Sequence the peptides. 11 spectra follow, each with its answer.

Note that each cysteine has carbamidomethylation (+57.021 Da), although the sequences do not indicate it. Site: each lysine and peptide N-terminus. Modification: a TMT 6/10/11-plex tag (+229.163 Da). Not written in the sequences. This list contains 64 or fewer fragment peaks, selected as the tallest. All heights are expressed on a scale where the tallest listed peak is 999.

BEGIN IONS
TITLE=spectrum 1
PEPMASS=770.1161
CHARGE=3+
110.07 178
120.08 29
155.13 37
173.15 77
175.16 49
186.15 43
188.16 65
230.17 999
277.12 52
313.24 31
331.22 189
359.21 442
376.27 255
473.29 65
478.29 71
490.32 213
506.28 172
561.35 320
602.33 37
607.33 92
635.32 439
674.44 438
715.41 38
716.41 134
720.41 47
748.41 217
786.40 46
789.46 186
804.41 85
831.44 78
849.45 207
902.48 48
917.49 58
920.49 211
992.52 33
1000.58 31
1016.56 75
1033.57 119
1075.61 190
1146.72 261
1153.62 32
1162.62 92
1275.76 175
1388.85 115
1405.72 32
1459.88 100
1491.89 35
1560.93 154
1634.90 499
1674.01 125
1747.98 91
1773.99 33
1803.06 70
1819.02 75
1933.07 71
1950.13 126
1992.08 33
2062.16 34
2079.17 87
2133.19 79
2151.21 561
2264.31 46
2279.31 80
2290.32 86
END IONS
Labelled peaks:
376.27	y1 +K
490.32	y2 +N
561.35	y3 +A
674.44	y4 +I
789.46	y5 +D
1146.72	y6 +K
1275.76	y7 +E
1388.85	y8 +I
1459.88	y9 +A
1560.93	y10 +T
1674.01	y11 +L
1803.06	y12 +E
1950.13	y13 +F
359.21	b1 +E
506.28	b2 +F
635.32	b3 +E
748.41	b4 +L
849.45	b5 +T
920.49	b6 +A
1033.57	b7 +I
1162.62	b8 +E
1634.90	b10 +KD
1747.98	b11 +I
1819.02	b12 +A
1933.07	b13 +N
473.29	y2-17
831.44	b5-18
902.48	b6-18
331.22	a1
478.29	a2
607.33	a3
720.41	a4
277.12	int(FE)
602.33	int(EKD)
715.41	int(IEKD)
120.08	imm. F
230.17	whole tag
What it could be:
1) EFELTAIEKDIANK [99%]
Chemical formula: C96[13C]12H177N20[15N]3O31
Intensity explained: 75%

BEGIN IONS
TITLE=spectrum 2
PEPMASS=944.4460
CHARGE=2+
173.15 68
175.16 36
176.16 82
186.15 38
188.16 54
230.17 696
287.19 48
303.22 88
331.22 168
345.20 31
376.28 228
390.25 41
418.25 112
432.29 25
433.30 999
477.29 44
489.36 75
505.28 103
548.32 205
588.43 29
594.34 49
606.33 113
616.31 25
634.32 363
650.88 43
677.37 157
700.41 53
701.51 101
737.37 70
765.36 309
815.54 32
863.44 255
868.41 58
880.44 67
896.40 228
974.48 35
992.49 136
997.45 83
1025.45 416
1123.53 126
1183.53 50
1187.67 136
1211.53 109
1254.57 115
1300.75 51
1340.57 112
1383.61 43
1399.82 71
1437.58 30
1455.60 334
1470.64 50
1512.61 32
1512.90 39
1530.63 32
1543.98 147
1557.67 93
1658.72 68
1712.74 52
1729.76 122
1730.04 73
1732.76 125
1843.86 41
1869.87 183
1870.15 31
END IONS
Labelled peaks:
376.28	y1 +K
433.30	y2 +G
548.32	y3 +D
677.37	y4 +E
863.44	y5 +W
992.49	y6 +E
1123.53	y7 +M
1254.57	y8 +M
1383.61	y9 +E
1470.64	y10 +S
1557.67	y11 +S
331.22	b1 +T
418.25	b2 +S
505.28	b3 +S
634.32	b4 +E
765.36	b5 +M
896.40	b6 +M
1025.45	b7 +E
1211.53	b8 +W
1340.57	b9 +E
1455.60	b10 +D
1512.61	b11 +G
974.48	y6-18
616.31	b4-18
1437.58	b10-18
303.22	a1
390.25	a2
477.29	a3
606.33	a4
737.37	a5
868.41	a6
997.45	a7
1183.53	a8
230.17	whole tag
What it could be:
1) TSSEMMEWEDGK [99%]
Chemical formula: C74[13C]8H128N16[15N]2O28S2
Intensity explained: 75%
Protein: Large ribosomal subunit protein bL31B (rpmE2, P66195)

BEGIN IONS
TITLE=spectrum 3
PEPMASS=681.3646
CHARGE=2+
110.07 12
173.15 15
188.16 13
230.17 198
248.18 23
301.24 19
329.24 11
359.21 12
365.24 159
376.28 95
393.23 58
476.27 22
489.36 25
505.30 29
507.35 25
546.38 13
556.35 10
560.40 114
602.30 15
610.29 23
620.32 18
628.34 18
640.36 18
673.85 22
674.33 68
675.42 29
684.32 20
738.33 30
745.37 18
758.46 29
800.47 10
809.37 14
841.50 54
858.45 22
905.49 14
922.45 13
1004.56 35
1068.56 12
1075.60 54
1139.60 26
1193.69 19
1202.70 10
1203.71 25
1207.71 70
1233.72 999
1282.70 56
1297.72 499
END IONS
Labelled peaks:
376.28	y1 +K
489.36	y2 +L
560.40	y3 +A
675.42	y4 +D
393.23	b1 +Y
758.46	y5-64
905.49	y6-64
476.27	b2-64
738.33	b4-64
809.37	b5-64
922.45	b6-64
365.24	a1
230.17	whole tag
What it could be:
1) YM[Oxidation]M[Oxidation]DALK [99%]
Chemical formula: C54[13C]8H102N10[15N]2O17S2
Intensity explained: 26%

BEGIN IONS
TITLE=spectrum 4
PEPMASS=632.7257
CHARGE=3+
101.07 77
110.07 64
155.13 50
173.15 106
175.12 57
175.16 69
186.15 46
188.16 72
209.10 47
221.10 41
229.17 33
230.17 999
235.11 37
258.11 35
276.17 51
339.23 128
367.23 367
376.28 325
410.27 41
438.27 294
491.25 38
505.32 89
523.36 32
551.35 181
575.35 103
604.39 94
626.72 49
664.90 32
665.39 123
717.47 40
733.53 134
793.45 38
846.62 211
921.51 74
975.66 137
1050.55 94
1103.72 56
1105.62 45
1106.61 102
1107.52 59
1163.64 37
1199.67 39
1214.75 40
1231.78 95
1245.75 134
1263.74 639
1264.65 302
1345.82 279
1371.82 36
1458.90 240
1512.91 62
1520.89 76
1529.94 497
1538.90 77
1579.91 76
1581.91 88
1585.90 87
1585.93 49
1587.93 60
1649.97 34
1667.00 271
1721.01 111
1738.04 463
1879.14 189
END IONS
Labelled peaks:
376.28	y1 +K
733.53	y2 +K
846.62	y3 +L
975.66	y4 +E
1103.72	y5 +Q
1231.78	y6 +Q
1345.82	y7 +N
1458.90	y8 +I
1529.94	y9 +A
367.23	b1 +H
438.27	b2 +A
551.35	b3 +I
665.39	b4 +N
793.45	b5 +Q
921.51	b6 +Q
1050.55	b7 +E
1163.64	b8 +L
1520.89	b9 +K
1214.75	y6-17
664.90	y7-17^2+
1512.91	y9-17
339.23	a1
410.27	a2
523.36	a3
626.72	precursor-18^3+
258.11	int(QE)
101.07	imm. Q
110.07	imm. H
230.17	whole tag
What it could be:
1) HAINQQELKK [99%]
Chemical formula: C76[13C]12H149N20[15N]3O22
Intensity explained: 56%

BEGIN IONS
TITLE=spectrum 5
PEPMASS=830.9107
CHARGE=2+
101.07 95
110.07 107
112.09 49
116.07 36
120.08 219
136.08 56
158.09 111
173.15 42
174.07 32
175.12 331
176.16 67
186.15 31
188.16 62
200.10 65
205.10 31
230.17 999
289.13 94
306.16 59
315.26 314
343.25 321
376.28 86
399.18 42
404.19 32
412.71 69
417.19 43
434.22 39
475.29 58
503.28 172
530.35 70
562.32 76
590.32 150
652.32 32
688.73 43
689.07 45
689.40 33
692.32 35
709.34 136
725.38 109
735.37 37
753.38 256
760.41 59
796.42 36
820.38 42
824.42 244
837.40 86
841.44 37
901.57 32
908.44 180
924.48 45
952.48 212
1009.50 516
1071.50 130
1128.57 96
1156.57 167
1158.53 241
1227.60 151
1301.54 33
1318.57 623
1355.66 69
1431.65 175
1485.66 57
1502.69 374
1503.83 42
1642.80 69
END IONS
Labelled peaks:
175.12	y1 +R
306.16	y2 +M
434.22	y3 +Q
652.32	y5 +FA
709.34	y6 +G
837.40	y7 +Q
908.44	y8 +A
1071.50	y9 +Y
1158.53	y10 +S
1318.57	y11 +C
343.25	b1 +I
503.28	b2 +C
590.32	b3 +S
753.38	b4 +Y
824.42	b5 +A
952.48	b6 +Q
1009.50	b7 +G
1156.57	b8 +F
1227.60	b9 +A
1355.66	b10 +Q
158.09	y1-17
289.13	y2-17
417.19	y3-17
692.32	y6-17
820.38	y7-17
1301.54	y11-17
735.37	b4-18
315.26	a1
475.29	a2
562.32	a3
725.38	a4
796.42	a5
924.48	a6
1128.57	a8
200.10	int(AQ)
205.10	int(GF)
404.19	int(AQGF)
101.07	imm. Q
112.09	imm. R-17
120.08	imm. F
136.08	imm. Y
230.17	whole tag
What it could be:
1) ICSYAQGFAQMR [99%]
Chemical formula: C69[13C]4H114N19[15N]O20S2
Intensity explained: 81%
Protein: 6-phosphogluconate dehydrogenase, decarboxylating (gnd, Q931R3)

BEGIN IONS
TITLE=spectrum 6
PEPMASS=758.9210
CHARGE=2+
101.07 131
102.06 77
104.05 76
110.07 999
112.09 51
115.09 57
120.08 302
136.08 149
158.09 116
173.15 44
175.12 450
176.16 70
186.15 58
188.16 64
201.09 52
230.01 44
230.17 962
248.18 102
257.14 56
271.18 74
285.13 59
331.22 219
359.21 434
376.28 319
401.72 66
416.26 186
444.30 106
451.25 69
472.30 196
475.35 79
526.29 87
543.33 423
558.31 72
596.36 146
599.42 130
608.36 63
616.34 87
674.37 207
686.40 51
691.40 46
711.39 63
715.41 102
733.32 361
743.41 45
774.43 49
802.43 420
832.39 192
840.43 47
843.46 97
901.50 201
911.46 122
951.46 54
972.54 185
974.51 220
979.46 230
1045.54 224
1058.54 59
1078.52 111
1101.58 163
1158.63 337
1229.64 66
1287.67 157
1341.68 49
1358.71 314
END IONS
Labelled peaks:
175.12	y1 +R
416.26	y3 +QL
616.34	y5 +AE
715.41	y6 +V
843.46	y7 +Q
974.51	y8 +M
1045.54	y9 +A
1158.63	y10 +L
359.21	b1 +E
472.30	b2 +L
543.33	b3 +A
674.37	b4 +M
802.43	b5 +Q
901.50	b6 +V
972.54	b7 +A
1101.58	b8 +E
1229.64	b9 +Q
158.09	y1-17
271.18	y2-17
331.22	a1
444.30	a2
201.09	int(AE)
101.07	imm. Q
102.06	imm. E
104.05	imm. M
112.09	imm. R-17
230.17	whole tag
What it could be:
1) ELAMQVAEQLR [99%]
Chemical formula: C62[13C]4H114N17[15N]O20S
Intensity explained: 54%
Protein: DEAD-box ATP-dependent RNA helicase CshA (cshA, Q99SH6)

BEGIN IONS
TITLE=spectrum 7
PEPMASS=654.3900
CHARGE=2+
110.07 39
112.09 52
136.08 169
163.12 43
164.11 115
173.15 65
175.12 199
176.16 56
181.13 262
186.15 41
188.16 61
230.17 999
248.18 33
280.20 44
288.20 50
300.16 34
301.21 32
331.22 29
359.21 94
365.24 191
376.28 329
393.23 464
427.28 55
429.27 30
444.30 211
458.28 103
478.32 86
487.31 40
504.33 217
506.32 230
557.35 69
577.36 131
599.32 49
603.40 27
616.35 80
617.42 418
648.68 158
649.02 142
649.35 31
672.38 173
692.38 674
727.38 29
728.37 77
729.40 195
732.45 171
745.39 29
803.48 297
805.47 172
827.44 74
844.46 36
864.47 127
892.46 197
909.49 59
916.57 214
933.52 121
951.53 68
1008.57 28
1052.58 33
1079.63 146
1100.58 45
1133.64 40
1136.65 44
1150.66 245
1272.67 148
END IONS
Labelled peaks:
376.28	y1 +K
603.40	y3 +NL
732.45	y4 +E
301.21	b1 +A
429.27	b3 +GA
933.52	y6-17
230.17	whole tag
What it could be:
1) AGAFENLK [90%]
Chemical formula: C54[13C]8H100N12[15N]2O16
Intensity explained: 19%

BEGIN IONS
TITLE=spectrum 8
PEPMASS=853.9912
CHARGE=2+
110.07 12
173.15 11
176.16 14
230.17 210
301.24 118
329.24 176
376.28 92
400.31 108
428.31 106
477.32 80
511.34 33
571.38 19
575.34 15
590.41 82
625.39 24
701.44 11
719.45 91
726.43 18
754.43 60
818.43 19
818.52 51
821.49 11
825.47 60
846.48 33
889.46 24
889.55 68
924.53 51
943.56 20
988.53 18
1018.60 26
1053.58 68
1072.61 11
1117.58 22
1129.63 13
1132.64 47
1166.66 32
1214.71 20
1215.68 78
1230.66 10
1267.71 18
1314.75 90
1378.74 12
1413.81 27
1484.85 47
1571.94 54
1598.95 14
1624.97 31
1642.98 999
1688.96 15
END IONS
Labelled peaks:
376.28	y1 +K
477.32	y2 +T
590.41	y3 +L
719.45	y4 +E
818.52	y5 +V
889.55	y6 +A
1018.60	y7 +E
1132.64	y8 +N
1378.74	y10 +VM[Oxidation]
329.24	b1 +V
428.31	b2 +V
575.34	b3 +M[Oxidation]
818.43	b5 +NE
889.46	b6 +A
988.53	b7 +V
1117.58	b8 +E
1230.66	b9 +L
701.44	y4-18
1215.68	y9-64
1314.75	y10-64
511.34	b3-64
625.39	b4-64
754.43	b5-64
825.47	b6-64
924.53	b7-64
1053.58	b8-64
1166.66	b9-64
1267.71	b10-64
301.24	a1
400.31	a2
230.17	whole tag
What it could be:
1) VVM[Oxidation]NEAVELTK [99%]
Chemical formula: C69[13C]8H133N15[15N]2O23S
Intensity explained: 58%
Protein: Transcription antitermination protein NusB (nusB, P65577)

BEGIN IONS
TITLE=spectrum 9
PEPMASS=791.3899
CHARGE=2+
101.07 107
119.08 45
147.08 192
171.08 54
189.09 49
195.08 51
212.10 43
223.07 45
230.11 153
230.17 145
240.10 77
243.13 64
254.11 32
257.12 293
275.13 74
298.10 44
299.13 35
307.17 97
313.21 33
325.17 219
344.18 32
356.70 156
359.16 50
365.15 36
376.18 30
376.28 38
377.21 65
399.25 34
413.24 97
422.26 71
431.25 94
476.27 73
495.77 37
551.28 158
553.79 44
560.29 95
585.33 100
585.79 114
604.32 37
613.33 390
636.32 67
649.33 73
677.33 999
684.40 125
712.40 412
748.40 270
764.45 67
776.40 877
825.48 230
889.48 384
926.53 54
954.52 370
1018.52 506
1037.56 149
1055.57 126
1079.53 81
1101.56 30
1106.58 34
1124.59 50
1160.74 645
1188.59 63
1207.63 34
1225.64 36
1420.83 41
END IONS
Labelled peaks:
147.08	y1 +Q
275.13	y2 +Q
376.18	y3 +T
377.21	b1 +M[Oxidation]
677.33	b3 +YH
776.40	b4 +V
889.48	b5 +I
1018.52	b6 +E
560.29	b7^2+ +T
257.12	y2-18
359.16	y3-17
476.27	b2-64
613.33	b3-64
712.40	b4-64
825.48	b5-64
954.52	b6-64
1055.57	b7-64
1101.56	b7-18
551.28	b7-18^2+
1188.59	b8-18
649.33	a3
748.40	a4
344.18	int(IET)
101.07	imm. Q
230.17	whole tag
What it could be:
1) M[Oxidation]YHVIETSTQQ [99%]
Chemical formula: C65[13C]4H109N16[15N]O23S
Intensity explained: 65%

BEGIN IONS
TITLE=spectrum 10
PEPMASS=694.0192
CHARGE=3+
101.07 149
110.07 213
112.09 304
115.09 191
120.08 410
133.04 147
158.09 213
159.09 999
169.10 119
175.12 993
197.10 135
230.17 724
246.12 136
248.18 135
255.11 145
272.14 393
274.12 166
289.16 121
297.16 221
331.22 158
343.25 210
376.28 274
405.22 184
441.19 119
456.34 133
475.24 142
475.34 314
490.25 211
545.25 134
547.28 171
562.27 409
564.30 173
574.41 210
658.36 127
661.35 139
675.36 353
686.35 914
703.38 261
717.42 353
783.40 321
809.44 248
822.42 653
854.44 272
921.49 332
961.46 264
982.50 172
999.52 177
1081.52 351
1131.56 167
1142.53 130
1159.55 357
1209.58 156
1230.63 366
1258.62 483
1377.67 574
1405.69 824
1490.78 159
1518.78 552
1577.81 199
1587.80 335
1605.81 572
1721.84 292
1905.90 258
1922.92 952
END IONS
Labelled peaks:
175.12	y1 +R
289.16	y2 +N
475.24	y3 +W
562.27	y4 +S
675.36	y5 +L
822.42	y6 +F
921.49	y7 +V
1081.52	y8 +C
1209.58	y9 +Q
1377.67	y11 +PA
1721.84	y14 +MGR
490.25	b2 +EM
547.28	b3 +G
703.38	b4 +R
999.52	b7 +PAQ
1159.55	b8 +C
1258.62	b9 +V
1405.69	b10 +F
1518.78	b11 +L
1605.81	b12 +S
158.09	y1-17
272.14	y2-17
545.25	y4-17
686.35	b4-17
783.40	b5-17
854.44	b6-17
982.50	b7-17
1142.53	b8-17
1587.80	b12-18
331.22	a1
1131.56	a8
1230.63	a9
1490.78	a11
1577.81	a12
169.10	int(PA)
246.12	int(SW-28)
274.12	int(SW)
297.16	int(PAQ)
101.07	imm. Q
112.09	imm. R-17
120.08	imm. F
133.04	imm. C(cam)
159.09	imm. W
230.17	whole tag
What it could be:
1) EMGRPAQCVFLSWNR [99%]
Chemical formula: C88[13C]4H143N26[15N]O24S2
Intensity explained: 76%

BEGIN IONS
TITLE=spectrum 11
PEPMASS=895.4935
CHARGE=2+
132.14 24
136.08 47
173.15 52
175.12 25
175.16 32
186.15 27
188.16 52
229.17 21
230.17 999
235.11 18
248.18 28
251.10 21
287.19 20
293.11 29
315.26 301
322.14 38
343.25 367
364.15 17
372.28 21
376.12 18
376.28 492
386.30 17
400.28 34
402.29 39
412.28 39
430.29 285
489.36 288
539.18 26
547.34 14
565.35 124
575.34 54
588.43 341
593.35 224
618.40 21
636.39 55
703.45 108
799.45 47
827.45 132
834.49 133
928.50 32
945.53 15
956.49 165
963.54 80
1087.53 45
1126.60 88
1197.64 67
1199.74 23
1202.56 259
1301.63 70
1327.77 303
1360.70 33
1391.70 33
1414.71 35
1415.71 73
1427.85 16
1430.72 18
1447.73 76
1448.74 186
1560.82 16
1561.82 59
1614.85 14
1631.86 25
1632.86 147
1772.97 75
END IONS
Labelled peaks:
376.28	y1 +K
489.36	y2 +L
588.43	y3 +V
703.45	y4 +D
834.49	y5 +M
963.54	y6 +E
1126.60	y7 +Y
1197.64	y8 +A
1360.70	y9 +Y
1447.73	y10 +S
343.25	b1 +I
430.29	b2 +S
593.35	b3 +Y
827.45	b5 +AY
956.49	b6 +E
1087.53	b7 +M
1202.56	b8 +D
1301.63	b9 +V
1414.71	b10 +L
945.53	y6-18
412.28	b2-18
575.34	b3-18
315.26	a1
402.29	a2
565.35	a3
799.45	a5
928.50	a6
235.11	int(YA)
251.10	int(SY)
293.11	int(YE)
322.14	int(SYA)
364.15	int(AYE)
376.12	int(EMD)
539.18	int(YEMD)
136.08	imm. Y
230.17	whole tag
What it could be:
1) ISYAYEMDVLK [99%]
Chemical formula: C77[13C]8H134N14[15N]2O23S
Intensity explained: 78%

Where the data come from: The sample is from Staphylococcus aureus. Proteins were subjected to digestion with trypsin. Tandem mass spectra were obtained on Q Exactive.